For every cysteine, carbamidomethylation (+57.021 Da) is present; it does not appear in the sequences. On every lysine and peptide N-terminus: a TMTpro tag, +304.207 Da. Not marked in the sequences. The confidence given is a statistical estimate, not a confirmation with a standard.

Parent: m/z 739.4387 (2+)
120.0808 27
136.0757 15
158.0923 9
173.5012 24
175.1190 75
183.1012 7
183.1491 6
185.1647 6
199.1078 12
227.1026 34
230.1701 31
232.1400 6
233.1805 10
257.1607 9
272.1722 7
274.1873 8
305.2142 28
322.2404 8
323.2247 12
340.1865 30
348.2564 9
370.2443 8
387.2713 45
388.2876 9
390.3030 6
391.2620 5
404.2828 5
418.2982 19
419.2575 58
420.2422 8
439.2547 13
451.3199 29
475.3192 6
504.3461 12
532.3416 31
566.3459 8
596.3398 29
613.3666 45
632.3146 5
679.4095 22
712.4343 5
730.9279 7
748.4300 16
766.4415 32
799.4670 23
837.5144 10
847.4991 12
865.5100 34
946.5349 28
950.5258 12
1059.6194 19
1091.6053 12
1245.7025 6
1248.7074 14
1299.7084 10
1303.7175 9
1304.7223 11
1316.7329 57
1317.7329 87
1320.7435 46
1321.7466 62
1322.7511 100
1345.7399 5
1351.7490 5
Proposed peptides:
#1 NIFSVPEIVR - near certain, 99%
PTMs: only the fixed ones
Elemental formula: C62[13C]7H113N15[15N]2O18
Monoisotopic mass: 1476.8625 Da
Error: +0.2 ppm
Matched intensity: 51%
Backbone bonds with an ion: 8 of 9
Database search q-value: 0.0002
Species: Rattus norvegicus
Residues whose order the peaks leave open: P6-E7
Assignments: imm(F) at 120.08, y1-NH3 at 158.09, y1 at 175.12, int PE-CO at 199.11, int PE at 227.10, y2-NH3 at 257.16, y2 at 274.19, cleaved tag at 305.21, int PEI at 340.19, y3-NH3 at 370.24, y3 at 387.27, a1 at 391.26, b1 at 419.26, int VPEI at 439.25, a2 at 504.35, b2 at 532.34, y5-NH3 at 596.34, y5 at 613.37, b3 at 679.41, y6 at 712.43, prec-NH3^2 at 730.93, b4-H2O at 748.43, b4 at 766.44, y7 at 799.47, a5 at 837.51, b5-H2O at 847.50, b5 at 865.51, y8 at 946.53, y9 at 1059.62, b7 at 1091.61

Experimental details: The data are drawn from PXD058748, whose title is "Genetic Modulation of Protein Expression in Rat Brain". Species sampled: Rattus norvegicus. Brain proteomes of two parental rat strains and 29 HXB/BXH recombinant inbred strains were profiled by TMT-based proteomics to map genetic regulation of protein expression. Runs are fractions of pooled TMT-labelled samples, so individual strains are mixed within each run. The proteins had been digested by trypsin. Which instrument and fragmentation? Orbitrap Fusion and HCD.